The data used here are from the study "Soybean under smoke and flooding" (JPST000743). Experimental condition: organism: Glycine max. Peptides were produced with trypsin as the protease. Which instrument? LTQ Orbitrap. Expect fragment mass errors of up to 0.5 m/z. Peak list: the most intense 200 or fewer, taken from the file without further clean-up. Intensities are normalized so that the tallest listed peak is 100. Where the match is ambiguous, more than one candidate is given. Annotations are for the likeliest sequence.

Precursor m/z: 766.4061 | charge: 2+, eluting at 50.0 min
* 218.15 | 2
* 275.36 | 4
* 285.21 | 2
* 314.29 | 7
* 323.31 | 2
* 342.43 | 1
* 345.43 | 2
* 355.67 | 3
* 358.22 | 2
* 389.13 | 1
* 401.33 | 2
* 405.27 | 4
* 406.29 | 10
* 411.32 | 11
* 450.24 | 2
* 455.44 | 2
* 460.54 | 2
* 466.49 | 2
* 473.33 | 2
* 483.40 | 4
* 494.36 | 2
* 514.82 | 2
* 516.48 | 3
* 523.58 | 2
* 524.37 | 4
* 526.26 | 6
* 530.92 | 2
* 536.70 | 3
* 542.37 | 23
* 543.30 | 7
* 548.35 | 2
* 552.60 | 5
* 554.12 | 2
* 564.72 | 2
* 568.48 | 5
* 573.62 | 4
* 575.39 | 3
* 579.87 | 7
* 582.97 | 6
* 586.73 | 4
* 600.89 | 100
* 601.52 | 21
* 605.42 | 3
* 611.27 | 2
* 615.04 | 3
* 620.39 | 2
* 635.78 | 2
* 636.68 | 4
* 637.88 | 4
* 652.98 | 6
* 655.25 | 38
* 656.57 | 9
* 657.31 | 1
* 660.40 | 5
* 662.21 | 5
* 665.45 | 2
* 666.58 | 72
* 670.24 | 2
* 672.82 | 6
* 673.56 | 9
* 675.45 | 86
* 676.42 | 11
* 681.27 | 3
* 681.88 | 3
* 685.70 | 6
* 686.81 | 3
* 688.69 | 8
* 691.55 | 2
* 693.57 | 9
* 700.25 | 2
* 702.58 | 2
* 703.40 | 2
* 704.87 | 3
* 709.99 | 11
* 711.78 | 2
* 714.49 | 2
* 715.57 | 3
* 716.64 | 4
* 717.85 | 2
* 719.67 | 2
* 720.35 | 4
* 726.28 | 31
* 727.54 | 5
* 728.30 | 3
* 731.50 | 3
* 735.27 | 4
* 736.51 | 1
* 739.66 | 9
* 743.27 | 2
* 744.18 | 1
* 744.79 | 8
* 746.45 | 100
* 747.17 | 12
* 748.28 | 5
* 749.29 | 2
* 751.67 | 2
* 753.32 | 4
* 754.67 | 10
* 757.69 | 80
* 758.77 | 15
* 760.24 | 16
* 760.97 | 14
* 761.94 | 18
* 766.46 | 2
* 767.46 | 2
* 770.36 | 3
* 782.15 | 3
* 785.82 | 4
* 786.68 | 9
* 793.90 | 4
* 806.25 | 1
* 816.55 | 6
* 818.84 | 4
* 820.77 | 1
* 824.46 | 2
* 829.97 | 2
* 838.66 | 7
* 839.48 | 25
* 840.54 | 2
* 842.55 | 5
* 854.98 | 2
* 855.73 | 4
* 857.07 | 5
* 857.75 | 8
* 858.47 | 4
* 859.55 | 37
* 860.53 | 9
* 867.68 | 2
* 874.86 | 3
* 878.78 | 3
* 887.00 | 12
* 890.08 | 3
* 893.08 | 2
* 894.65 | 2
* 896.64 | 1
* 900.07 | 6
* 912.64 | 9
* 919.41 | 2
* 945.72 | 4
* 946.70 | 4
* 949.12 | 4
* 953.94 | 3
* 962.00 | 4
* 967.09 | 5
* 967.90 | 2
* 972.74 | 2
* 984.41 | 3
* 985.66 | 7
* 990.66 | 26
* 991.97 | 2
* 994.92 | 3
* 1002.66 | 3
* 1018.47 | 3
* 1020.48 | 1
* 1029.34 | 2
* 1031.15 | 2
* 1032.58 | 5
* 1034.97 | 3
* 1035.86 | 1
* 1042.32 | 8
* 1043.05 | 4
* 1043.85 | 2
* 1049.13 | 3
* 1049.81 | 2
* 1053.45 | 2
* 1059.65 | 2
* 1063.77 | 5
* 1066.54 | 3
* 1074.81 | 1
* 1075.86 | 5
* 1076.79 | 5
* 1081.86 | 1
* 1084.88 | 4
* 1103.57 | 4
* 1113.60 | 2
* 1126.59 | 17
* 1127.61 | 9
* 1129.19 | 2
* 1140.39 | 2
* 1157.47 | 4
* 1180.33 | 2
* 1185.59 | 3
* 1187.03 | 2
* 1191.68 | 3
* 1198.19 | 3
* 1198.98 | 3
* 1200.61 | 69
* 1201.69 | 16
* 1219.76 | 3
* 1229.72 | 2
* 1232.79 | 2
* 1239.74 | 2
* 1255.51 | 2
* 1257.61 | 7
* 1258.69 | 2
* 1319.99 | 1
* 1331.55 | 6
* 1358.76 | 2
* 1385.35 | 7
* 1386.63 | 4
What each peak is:
600.89 → y11^2
746.45 → y7
675.45 → y6
757.69 → precursor-H2O^2
666.58 → y12^2
1200.61 → y11
655.25 → b6-H2O
859.55 → y8
990.66 → y9
839.48 → b8-H2O
542.37 → b5
1126.59 → b11
1201.69 → y11 M+1
676.42 → y6 M+1
411.32 → b4-H2O
709.99 → y13^2
406.29 → y3
1127.61 → b11 M+1
860.53 → y8 M+1
673.56 → b6
314.29 → b3-H2O
1257.61 → b12
543.30 → b5 M+1
842.55 → y8-NH3
1103.57 → y10
524.37 → b5-H2O
840.54 → b8-H2O M+1
1258.69 → b12 M+1
Likeliest peptide: ISMPIMIAPTAMQK 98%
Modifications: none
Theoretical neutral mass: 1530.7972 Da
Precursor mass error: +0.3 ppm
Matched intensity: 54%
Backbone bonds with an ion: 10 of 13